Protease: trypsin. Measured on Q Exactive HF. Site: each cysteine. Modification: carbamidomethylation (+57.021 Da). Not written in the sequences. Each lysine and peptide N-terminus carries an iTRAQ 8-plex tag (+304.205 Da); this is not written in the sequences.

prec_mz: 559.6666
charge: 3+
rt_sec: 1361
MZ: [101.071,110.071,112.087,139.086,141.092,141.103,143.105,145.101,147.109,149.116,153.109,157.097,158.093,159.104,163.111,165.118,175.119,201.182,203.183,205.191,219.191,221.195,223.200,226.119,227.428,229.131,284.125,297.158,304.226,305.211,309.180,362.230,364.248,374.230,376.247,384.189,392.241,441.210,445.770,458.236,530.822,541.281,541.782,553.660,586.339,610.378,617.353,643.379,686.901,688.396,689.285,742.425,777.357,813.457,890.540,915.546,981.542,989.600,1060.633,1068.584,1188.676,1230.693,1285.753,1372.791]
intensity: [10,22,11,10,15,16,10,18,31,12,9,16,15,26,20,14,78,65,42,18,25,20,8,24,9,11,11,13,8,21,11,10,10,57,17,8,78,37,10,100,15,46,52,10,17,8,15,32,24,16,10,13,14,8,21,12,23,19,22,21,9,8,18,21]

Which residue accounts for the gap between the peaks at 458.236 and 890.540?
Taking the difference yields 432.304, in agreement with lysine (K) with an iTRAQ 8-plex tag, residue mass 432.300.

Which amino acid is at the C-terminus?
Arginine (R).

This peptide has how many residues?
The peptide is 10 residues long.

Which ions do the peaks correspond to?
101.071 [Imm-Q] | 112.087 [Imm-R-NH3] | 158.093 [y1-NH3] | 175.119 [y1] | 284.125 [internal PGE] | 305.211 [tag ion] | 364.248 [a1] | 392.241 [b1] | 441.210 [y4-NH3] | 445.770 [y5(2+)] | 458.236 [y4] | 530.822 [y7(2+)] | 553.660 [precursor-H2O(3+)] | 586.339 [y8-NH3(2+)] | 610.378 [b6(2+)] | 617.353 [b3] | 643.379 [y9(2+)] | 688.396 [b4] | 890.540 [y5] | 989.600 [y6] | 1060.633 [y7] | 1285.753 [y9]

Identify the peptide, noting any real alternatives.
SPQAVKPGER
Certainty: very strong
Could also be: none found

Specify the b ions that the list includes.
b1, b3, b4 and b6.

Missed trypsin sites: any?
Zero.

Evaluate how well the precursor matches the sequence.
Taking 559.6683 as the calculated m/z, the error equals -3.0 ppm.